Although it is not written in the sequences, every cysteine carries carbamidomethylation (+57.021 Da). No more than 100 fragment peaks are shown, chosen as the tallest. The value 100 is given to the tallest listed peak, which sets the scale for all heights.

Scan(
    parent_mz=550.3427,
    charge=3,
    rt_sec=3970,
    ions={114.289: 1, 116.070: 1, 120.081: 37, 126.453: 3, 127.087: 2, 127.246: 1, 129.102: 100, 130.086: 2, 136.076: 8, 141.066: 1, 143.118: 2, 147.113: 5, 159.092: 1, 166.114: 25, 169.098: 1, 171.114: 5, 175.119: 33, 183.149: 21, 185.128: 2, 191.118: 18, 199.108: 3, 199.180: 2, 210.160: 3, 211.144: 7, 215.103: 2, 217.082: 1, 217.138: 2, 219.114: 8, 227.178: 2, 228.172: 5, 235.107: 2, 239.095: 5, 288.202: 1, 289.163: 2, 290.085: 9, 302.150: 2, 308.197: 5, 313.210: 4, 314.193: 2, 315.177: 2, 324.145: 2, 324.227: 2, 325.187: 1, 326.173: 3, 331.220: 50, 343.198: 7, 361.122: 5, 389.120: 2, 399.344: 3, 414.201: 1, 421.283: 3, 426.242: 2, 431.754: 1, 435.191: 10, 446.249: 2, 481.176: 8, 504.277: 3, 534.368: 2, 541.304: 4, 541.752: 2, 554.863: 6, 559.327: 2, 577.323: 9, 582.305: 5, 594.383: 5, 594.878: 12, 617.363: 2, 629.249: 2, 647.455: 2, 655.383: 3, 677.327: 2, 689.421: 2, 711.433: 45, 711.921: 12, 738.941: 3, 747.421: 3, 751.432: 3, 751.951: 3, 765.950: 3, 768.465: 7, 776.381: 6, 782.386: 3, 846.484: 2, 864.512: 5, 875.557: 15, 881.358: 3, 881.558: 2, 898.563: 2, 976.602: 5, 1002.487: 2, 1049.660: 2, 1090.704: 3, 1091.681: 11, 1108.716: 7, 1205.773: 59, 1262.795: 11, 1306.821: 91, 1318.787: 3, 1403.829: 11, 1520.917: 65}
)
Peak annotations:
175.119 y1 +R
331.220 y2 +R
166.114 y2^2
446.249 y3 +D
559.327 y4 +L
1108.716 y9
554.863 y9^2
1205.773 y10 +P
1306.821 y11 +T
711.433 y12^2 +D
1520.917 y13 +V
228.172 b2 +KV
343.198 b3 +D
541.304 b5 +TP
751.432 b7 +PI
864.512 b8 +L
1090.704 b10 +LI
1318.787 b12 +LD
313.210 y2-18
314.193 y2-17
655.383 y5-17
768.465 y6-17
881.558 y7-17
1091.681 y9-17
594.383 y10-18^2
594.878 y10-17^2
1403.829 y12-18
751.951 y13-18^2
210.160 b2-18
211.144 b2-17
325.187 b3-18
326.173 b3-17
426.242 b4-18
171.114 int. TP-28
199.108 int. TP
199.180 int. IL-28
215.103 int. VD
217.082 int. DT
227.178 int. IL
308.197 int. PPI
324.227 int. PIL
421.283 int. PPIL
534.368 int. PPILL
Putative peptide: KVDTPPILLILDRR
Probability: 0.99
PTMs: none
Theoretical neutral mass: 1648.0036 Da
Explained intensity: 58%
Bonds covered: 11 of 13

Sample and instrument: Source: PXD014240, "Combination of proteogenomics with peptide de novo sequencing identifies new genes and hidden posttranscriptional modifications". Derived from Sordaria macrospora. Protein digestion was performed with trypsin.